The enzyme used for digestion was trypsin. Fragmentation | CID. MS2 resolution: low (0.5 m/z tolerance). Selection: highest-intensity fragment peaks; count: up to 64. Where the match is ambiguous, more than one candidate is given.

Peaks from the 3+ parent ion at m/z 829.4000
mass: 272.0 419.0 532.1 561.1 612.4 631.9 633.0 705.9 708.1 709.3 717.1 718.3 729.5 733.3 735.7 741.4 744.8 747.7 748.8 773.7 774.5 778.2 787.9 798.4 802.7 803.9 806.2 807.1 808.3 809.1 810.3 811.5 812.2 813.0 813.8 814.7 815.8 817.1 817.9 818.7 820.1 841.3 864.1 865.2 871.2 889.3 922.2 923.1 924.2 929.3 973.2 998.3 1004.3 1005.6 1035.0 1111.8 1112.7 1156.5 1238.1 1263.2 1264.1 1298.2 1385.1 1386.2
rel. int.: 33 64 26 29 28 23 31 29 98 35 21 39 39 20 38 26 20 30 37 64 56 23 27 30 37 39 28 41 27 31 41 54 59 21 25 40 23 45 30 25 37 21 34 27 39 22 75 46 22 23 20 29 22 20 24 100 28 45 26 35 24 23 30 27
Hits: {"TYPEEMIQTGISTIDVM[Oxidation]N[Deamidated]SIAR": 0.80, "other": 0.20}
Observed mass: 2485.178 Da
What each peak is: 561.1 [y5], 708.1 [y6], 807.1 [y7], 922.2 [y8], 612.4 [y11++], 747.7 [y14++], 812.2 [y15++], 998.3 [y18++], 864.1 [b7], 631.9 [b11++], 1156.5 [b21++], 717.1 [b13-H2O++], 773.7 [b14-H2O++], 1111.8 [y20++ or b20-H2O++], 709.3 [y6 M+1], 808.3 [y7 M+1], 923.1 [y8 M+1]